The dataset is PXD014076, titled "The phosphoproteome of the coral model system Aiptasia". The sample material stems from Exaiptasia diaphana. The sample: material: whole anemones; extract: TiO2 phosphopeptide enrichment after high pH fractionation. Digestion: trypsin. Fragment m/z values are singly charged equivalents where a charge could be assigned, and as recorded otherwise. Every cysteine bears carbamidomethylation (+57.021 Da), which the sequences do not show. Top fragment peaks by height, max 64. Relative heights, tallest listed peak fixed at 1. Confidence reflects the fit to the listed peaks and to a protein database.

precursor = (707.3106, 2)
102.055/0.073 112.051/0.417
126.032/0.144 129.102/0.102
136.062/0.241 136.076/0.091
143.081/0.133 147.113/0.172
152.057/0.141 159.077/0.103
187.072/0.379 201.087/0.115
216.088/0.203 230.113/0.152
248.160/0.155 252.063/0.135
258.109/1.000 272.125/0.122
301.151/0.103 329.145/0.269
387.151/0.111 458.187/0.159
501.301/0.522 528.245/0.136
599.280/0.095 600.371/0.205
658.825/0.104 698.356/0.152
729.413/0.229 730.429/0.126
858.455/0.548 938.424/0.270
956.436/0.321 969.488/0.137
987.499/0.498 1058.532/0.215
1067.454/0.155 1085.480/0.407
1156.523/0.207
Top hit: ADAAEEEVAS(+79.97)LTK
Match probability: 95%
Other contenders: ADAAEEEVASLT(+79.97)K 5%
Modifications: phosphorylation on S10
Elemental formula: C55H93N14O27P
Calculated monoisotopic mass: 1412.6072 Da
Backbone bonds with an ion: 9 of 12
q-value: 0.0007
Identified fragments (first sequence): immonium E 102.06, y1-H2O 129.10, int AA 143.08, y1 147.11, a2 159.08, b2 187.07, int AE 201.09, a3 230.11, y2 248.16, b3 258.11, int AAE 272.13, a4 301.15, b4 329.15, int DAAE 387.15, b5 458.19, y5-H3PO4 501.30, y4 528.25, y5 599.28, y6-H3PO4 600.37, y6 698.36, y7-H3PO4 729.41, y8-H3PO4 858.46, y8-H2O 938.42, y8 956.44, y9-H3PO4 987.50, y10-H3PO4 1058.53, y9-H2O 1067.45, y9 1085.48, y10 1156.52